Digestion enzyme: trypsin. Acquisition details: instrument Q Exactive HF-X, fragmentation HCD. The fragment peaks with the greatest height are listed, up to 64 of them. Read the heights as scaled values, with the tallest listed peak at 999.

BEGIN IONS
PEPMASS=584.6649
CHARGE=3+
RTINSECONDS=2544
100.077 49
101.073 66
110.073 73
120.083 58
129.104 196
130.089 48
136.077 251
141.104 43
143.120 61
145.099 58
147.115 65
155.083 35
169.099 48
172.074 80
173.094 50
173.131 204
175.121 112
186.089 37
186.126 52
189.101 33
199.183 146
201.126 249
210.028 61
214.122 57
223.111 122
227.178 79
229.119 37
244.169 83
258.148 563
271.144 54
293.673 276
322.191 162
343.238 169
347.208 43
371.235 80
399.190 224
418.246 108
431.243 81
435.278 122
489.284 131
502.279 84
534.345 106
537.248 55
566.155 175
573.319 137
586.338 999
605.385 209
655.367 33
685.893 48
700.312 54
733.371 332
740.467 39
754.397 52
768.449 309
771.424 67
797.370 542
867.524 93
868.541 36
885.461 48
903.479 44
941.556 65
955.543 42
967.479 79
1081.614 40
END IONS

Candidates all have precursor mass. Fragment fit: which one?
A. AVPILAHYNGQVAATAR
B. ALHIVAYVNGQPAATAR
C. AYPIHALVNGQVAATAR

B, that is, ALHIVAYVNGQPAATAR.

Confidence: very high
Peaks accounted for: 101.073 -> imm(Q); 110.073 -> imm(H); 136.077 -> imm(Y); 175.121 -> y1; 271.144 -> int. VNG; 293.673 -> y6^2+; 322.191 -> b3; 347.208 -> y3; 418.246 -> y4; 435.278 -> b4; 489.284 -> y5; 534.345 -> b5; 586.338 -> y6; 605.385 -> b6; 754.397 -> y8-17; 768.449 -> b7; 771.424 -> y8; 867.524 -> b8; 885.461 -> y9